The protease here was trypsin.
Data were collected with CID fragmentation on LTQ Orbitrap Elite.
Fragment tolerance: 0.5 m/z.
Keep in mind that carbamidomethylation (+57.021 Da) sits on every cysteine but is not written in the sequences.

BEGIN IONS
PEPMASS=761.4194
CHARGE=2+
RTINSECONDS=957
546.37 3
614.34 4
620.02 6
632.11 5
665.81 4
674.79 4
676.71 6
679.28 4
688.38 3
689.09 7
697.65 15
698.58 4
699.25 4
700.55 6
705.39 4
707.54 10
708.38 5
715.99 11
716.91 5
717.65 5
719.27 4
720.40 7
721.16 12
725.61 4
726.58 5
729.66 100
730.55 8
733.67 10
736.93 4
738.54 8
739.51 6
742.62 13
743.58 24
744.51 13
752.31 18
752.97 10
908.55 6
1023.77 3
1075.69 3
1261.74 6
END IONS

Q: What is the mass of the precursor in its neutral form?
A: 1520.824 Da, found by subtracting 1.00728 from the m/z and multiplying the difference by 2.

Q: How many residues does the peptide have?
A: 14 amino acid residues.

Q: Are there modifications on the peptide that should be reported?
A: Yes. On the peptide: oxidation on M8.

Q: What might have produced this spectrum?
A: LGISKDKM[+15.9949]SVSVNK (confidence 0.99)

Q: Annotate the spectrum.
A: 546.37 = y_5; 614.34 = b_6; 620.02 = y_11(2+); 725.61 = b_7-NH3; 742.62 = b_7; 752.31 = p-H2O(2+); 908.55 = y_8; 1075.69 = b_10; 1261.74 = b_12